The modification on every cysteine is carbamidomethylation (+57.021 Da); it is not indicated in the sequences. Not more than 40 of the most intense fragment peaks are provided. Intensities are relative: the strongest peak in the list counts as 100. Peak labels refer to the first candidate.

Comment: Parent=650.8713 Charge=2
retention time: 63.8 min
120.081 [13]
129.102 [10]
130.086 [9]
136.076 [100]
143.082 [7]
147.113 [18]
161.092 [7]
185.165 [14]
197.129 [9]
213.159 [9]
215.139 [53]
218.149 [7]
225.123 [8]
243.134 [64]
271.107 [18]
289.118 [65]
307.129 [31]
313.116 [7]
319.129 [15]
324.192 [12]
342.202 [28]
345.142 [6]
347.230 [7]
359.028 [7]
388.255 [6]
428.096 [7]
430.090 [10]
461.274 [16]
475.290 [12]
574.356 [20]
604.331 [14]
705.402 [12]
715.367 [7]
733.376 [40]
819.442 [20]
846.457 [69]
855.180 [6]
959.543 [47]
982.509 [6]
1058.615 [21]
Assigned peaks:
ion	m/z
y1 +K	147.11
y2 +A	218.15
y4 +GI	388.26
y5 +S	475.29
y6 +E	604.33
y7 +E	733.38
y8 +L	846.46
y9 +I	959.54
y10 +V	1058.62
b2 +EL	243.13
b3 +V	342.20
y1-H2O	129.10
y1-NH3	130.09
y7-H2O	715.37
b2-H2O	225.12
b3-H2O	324.19
a2	215.14
int(LV-CO)	185.17
int(LV)	213.16
Best hit: ELVILEESGIAK
P(correct): 0.99
Other contenders: n/a
Modifications: none; Chemical formula: C58H101N13O20; Mass error: -0.4 ppm; Share of listed intensity explained: 53%; Cleavages seen: 9 of 11; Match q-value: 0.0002; Taxon: Aspergillus oryzae; Precursor neutral mass: 1299.728 Da; Order taken from the database: E1-L2, G9-I10

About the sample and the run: Species listed for the study: Lathyrus oleraceus and Aspergillus oryzae RIB40. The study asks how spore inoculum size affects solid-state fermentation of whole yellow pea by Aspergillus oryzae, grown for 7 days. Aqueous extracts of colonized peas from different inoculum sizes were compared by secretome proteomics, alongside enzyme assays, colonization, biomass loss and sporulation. Recorded for this sample: material: aqueous extract of colonized pea; time: 7 days; medium: whole yellow pea (solid-state fermentation). Digested with trypsin. Instrument: Orbitrap Exploris 480.